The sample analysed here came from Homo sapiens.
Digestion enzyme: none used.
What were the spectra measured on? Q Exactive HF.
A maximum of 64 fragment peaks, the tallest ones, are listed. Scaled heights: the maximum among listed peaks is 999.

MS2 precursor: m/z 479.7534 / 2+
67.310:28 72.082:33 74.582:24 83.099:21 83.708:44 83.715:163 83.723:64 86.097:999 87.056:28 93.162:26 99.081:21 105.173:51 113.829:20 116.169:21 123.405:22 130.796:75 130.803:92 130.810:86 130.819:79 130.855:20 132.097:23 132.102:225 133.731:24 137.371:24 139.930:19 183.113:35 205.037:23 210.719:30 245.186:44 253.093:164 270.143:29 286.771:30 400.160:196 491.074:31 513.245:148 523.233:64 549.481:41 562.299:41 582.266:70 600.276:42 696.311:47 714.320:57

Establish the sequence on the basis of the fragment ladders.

A neutral mass of 957.492 Da follows from the precursor at m/z 479.7534 with charge 2+.

The b series is read from the N-terminus and starts from a proton (1.007):
b2 253.093: +252.086 = a gap consistent with D + H
b3 400.160: +147.067 = F
b4 513.245: +113.085 = L/I
b5 600.276: +87.031 = S
b6 714.320: +114.044 = N
Subtract the last b ion from the whole peptide (MH+, less water): 226.17 = maybe L/I + L/I

Together the steps give [252.086]FLSN[226.17], with each open stretch written as its mass. Mass does not tell L from I, so L stands for either.

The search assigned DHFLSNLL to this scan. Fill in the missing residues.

DH accounts for the 252.086 gap (calc. 252.086).
LL accounts for the 226.17 gap (calc. 226.168).
Total: 957.492 Da calculated, 957.492 Da from the precursor.

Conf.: 99%
Fragment matches: imm L/I (86.097) | imm N (87.056) | y1 (132.102) | y2 (245.186) | b2 (253.093) | b3 (400.160) | b4 (513.245) | b5-H2O (582.266) | b5 (600.276) | b6-H2O (696.311) | b6 (714.320)